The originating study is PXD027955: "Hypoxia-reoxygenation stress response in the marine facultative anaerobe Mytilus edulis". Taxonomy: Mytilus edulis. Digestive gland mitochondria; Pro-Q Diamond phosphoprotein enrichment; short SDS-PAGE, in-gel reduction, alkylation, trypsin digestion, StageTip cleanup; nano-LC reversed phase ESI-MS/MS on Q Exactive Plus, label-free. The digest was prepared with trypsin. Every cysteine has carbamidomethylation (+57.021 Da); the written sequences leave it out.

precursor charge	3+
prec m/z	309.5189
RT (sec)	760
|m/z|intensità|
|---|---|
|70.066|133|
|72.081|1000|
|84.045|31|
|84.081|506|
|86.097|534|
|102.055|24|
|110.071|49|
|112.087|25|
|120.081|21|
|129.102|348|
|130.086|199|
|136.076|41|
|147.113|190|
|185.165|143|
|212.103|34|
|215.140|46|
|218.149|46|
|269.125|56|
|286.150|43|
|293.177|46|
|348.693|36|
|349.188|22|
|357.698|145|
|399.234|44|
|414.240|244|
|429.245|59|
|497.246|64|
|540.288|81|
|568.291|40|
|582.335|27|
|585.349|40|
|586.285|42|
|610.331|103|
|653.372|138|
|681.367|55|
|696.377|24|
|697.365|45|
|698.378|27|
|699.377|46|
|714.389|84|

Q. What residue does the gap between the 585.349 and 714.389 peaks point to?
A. Between the peaks lies a gap of 129.040, matching glutamate (E), for which the residue mass is 129.043.

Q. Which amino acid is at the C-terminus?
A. Lysine (K).

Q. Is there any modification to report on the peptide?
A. No, none to report.

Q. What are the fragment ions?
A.
mz,ion
147.113,y1
218.149,y2
429.245,y4
585.349,y5
293.177,y5++
714.389,y6
357.698,y6++
414.240,y7++
129.102,y1-H2O
130.086,y1-NH3
696.377,y6-H2O
697.365,y6-NH3
348.693,y6-H2O++
349.188,y6-NH3++
185.165,a2
212.103,PN internal
286.150,ER internal
399.234,LER internal
497.246,ERPN internal
70.066,Imm-P
72.081,Imm-V
84.045,Imm-E-H2O
84.081,Imm-K-NH3
86.097,Imm-L/I
102.055,Imm-E
112.087,Imm-R-NH3

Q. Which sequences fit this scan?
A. VLERPNAK (0.99)

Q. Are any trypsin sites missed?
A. It has none.